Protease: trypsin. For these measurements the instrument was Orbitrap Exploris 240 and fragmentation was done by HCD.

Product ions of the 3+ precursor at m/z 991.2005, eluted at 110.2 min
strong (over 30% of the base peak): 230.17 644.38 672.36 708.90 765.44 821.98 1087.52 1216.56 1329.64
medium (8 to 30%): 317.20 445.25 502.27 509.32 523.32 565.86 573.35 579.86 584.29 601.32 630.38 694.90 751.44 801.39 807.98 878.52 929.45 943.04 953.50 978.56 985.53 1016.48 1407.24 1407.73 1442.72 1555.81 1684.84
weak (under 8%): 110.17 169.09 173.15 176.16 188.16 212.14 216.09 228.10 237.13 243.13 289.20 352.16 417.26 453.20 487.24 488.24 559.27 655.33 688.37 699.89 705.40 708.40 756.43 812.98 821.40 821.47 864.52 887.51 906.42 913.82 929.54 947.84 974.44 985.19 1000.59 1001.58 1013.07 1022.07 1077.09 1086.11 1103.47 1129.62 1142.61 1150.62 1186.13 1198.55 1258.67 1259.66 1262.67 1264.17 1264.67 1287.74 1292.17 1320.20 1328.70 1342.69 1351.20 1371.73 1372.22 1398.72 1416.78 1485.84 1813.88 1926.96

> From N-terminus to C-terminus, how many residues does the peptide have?
A total of 23 residues.

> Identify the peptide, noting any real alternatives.
[TMT6plex]-SQGVSK[TMT6plex]LEELLLEASQEAPRDTL
Estimated confidence: firm, 99%

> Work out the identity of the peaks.
b9(2+) = 708.90; b10(2+) = 765.44; b11(2+) = 821.98; intact tag = 230.17; y10 = 1087.52; y11 = 1216.56; b8(2+) = 644.38; y6 = 672.36; y12 = 1329.64; b13(2+) = 943.04; b12(2+) = 878.52; y9 = 1016.48; y13 = 1442.72; b6(2+) = 523.32; y5 = 601.32; b7(2+) = 579.86; precursor-NH3(3+) = 985.53; y5-NH3 = 584.29; b3 = 502.27; b1 = 317.20; y14 = 1555.81; b14(2+) = 978.56; y7 = 801.39; b2 = 445.25; y15 = 1684.84; y8 = 929.45; b5 = 688.37; y21(2+) 13C = 1264.67; y16 = 1813.88; y19(2+) = 1186.13; y17 = 1926.96; y4-NH3 = 487.24; b15(2+) = 1022.07; y11-H2O = 1198.55; y18(2+) = 1142.61; b9 = 1416.78; b9-H2O(2+) = 699.89; precursor-H2O(3+) = 985.19; b17(2+) = 1150.62; b16-H2O(2+) = 1077.09; int(LE) = 243.13; y6-NH3 = 655.33; a2 = 417.26; b10-H2O(2+) = 756.43; b8 = 1287.74; a1 = 289.20; b15-H2O(2+) = 1013.07; b16(2+) = 1086.11; b11-H2O(2+) = 812.98; y21(2+) = 1264.17; int(SQ) = 216.09; int(AP) = 169.09

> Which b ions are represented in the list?
b1, b2, b3, b5, b6, b7, b8, b9, b10, b11, b12, b13, b14, b15, b16 and b17.

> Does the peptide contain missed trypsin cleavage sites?
2 missed, following K6 and R20.